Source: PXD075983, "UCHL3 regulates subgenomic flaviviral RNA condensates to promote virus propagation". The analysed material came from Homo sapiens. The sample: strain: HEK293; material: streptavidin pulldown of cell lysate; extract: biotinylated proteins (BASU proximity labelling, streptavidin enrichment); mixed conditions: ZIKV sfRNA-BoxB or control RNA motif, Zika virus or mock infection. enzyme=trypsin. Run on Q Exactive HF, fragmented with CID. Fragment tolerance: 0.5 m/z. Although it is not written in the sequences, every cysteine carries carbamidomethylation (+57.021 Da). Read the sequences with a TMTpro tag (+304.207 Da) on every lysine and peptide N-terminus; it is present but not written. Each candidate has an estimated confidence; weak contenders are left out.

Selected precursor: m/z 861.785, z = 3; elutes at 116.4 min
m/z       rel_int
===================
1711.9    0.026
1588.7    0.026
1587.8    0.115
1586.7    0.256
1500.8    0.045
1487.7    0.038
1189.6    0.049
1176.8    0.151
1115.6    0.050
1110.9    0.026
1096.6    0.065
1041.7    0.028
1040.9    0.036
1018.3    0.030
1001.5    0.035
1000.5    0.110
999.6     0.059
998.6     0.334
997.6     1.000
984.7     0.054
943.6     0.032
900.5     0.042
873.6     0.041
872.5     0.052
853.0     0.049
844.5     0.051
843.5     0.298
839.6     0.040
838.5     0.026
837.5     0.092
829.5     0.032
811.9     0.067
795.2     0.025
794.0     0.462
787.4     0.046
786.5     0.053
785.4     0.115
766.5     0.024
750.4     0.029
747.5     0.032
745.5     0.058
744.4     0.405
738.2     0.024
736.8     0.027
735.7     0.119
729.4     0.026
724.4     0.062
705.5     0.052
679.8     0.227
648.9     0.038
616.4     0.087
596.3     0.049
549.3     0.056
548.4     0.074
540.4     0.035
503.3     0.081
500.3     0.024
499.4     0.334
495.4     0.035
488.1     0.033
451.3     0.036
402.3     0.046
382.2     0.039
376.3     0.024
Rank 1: AGYQLYDNEEVPGGGIITGIGR, probability 99%
Explained intensity: 74%
Bond coverage: 16 of 21
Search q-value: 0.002
Protein's organism: Homo sapiens
Peptide ends: one end was not made by the enzyme
Marked peaks:
402.3 y(4)+
503.3 y(5)+
616.4 y(6)+
729.4 y(7)+
843.5 y(9)+
900.5 y(10)+
997.6 y(11)+
499.4 y(11)++
1096.6 y(12)+
376.3 b(1)+
596.3 b(3)+
724.4 b(4)+
837.5 b(5)+
1000.5 b(6)+
1115.6 b(7)+
679.8 b(9)++
1487.7 b(10)+
744.4 b(10)++
1586.7 b(11)+
794.0 b(11)++
984.7 b(16)++
1176.8 b(20)++
838.5 b(5)+ isotope
844.5 y(9)+ isotope
998.6 y(11)+ isotope
1001.5 b(6)+ isotope
1587.8 b(11)+ isotope